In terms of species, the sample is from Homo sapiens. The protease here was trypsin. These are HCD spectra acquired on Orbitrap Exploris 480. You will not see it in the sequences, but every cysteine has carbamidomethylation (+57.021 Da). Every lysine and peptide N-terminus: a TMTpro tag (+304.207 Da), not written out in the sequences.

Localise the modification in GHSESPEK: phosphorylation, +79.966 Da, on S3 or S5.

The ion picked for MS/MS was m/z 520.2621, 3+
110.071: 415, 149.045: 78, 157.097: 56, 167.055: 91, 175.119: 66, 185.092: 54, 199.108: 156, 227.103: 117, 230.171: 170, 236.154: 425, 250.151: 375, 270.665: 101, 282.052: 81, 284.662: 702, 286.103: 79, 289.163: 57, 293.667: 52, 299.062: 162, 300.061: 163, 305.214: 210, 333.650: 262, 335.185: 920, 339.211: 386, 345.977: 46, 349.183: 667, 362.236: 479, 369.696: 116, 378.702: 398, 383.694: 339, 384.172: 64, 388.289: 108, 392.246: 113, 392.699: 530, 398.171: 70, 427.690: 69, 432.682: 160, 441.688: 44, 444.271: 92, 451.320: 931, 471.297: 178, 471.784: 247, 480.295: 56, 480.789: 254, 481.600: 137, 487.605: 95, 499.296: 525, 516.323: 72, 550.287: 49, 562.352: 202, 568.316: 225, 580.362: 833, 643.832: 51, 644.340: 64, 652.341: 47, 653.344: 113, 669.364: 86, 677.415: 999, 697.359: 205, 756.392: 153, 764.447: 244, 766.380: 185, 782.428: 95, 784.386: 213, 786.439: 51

S3 is the site: GHS(+79.97)ESPEK. A fit to b3^2+ at 333.650, b4^2+ at 398.171 and y4 at 764.447 is obtained with S3 and not with S5.

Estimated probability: 0.99
Matched peaks: y1 +K = 451.32 | y2 +E = 580.36 | y3 +P = 677.42 | y3^2+ = 339.21 | y4 +S = 764.45 | b1 +G = 362.24 | b2 +H = 499.30 | b2^2+ = 250.15 | b3^2+ +S(+79.97) = 333.65 | b4^2+ +E = 398.17 | b5^2+ +S = 441.69 | y2-H2O = 562.35 | y7-H3PO4^2+ = 550.29 | b3-H3PO4 = 568.32 | b3-H3PO4^2+ = 284.66 | b4-H3PO4 = 697.36 | b4-H3PO4^2+ = 349.18 | b5-H3PO4 = 784.39 | b5-H3PO4^2+ = 392.70 | b5-H2O^2+ = 432.68 | a2 = 471.30 | prec-H3PO4^3+ = 487.61 | int SP-CO = 157.10 | int SP = 185.09 | int PE-CO = 199.11 | int PE = 227.10 | imm(H) = 110.07 | tag ion = 305.21